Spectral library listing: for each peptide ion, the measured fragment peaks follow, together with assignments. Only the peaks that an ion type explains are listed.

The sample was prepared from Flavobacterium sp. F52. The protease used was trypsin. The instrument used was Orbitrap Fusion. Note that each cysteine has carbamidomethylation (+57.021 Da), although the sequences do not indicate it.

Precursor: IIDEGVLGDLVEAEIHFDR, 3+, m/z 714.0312
302.099 13 internal-DEG
342.202 13 b3
385.210 8 internal-VLGD
399.223 4 internal-EGVL
401.167 24 internal-DEGV
415.181 9 internal-IDEG
437.212 15 y3
471.243 12 b4
508.743 7 y8^2
528.264 8 b5
574.274 13 y4
599.339 8 a6
614.815 4 y10^2
627.331 22 b6
672.331 10 y11^2
676.343 5 y18^3
687.353 16 y5
700.841 51 y12^2
740.422 5 b7
748.372 4 y13-H2O^2
757.379 56 y13^2
806.920 8 y14^2
816.396 16 y6
835.428 34 y15^2
887.435 18 y7
899.952 21 y16^2
912.470 5 b9
948.457 4 y17-H2O^2
957.461 53 y17^2
957.964 100 y17^2 13C
1014.006 8 y18^2
1014.499 12 y18^2 13C
1016.475 28 y8
1115.550 9 y9
1400.687 5 y12
Match probability: 99%

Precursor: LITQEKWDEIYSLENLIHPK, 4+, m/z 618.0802
244.165 40 y2
341.217 16 internal-NLI
364.237 16 internal-LIH
381.231 15 y3
416.743 32 y7-H2O^2
487.249 23 internal-TQEK
494.309 60 y4
525.800 22 y9^2
572.290 18 b9^2
585.316 16 b5
598.819 13 y10-NH3^2
607.329 24 y10^2
607.394 19 y5
721.432 37 y6
801.406 24 b13-H2O^2
850.474 100 y7
963.565 24 y8
1213.658 19 y10
Match probability: 99%

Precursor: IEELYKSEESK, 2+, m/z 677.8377
234.146 17 y2
243.135 64 b2
372.177 79 b3
547.771 27 y9-H2O^2
556.774 75 y9^2
579.259 69 y5
612.790 37 y10-NH3^2
621.292 94 y10^2
648.320 40 b5
668.834 44 parent-H2O^2
707.356 79 y6
870.420 100 y7
983.498 43 y8
1112.552 31 y9
Match probability: 99%

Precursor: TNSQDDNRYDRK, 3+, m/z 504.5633
216.100 3 b2
426.229 12 y6^2
483.736 2 y7^2
498.565 7 parent-H2O^3
498.891 23 parent-NH3^3
499.222 23 parent-NH3^3 13C
541.252 25 y8^2
596.770 8 y9-NH3^2
605.279 22 y9^2
640.283 6 y10-NH3^2
648.798 100 y10^2
696.810 2 y11-H2O^2
697.310 13 y11-NH3^2
697.808 21 y11-NH3^2 13C
705.819 28 y11^2
834.414 2 y6-NH3
Match probability: 99%

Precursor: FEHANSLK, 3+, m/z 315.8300
260.197 27 y2
320.135 36 internal-EHA-H2O
323.143 19 internal-HAN
335.189 24 y6^2
338.148 57 internal-EHA
347.229 31 y3
396.163 11 b3-H2O
410.176 40 internal-HANS
414.177 67 b3
444.247 9 y4-NH3
461.273 11 y4
485.206 19 b4
515.286 20 y5-NH3
532.307 100 y5
599.253 14 b5
Match probability: 99%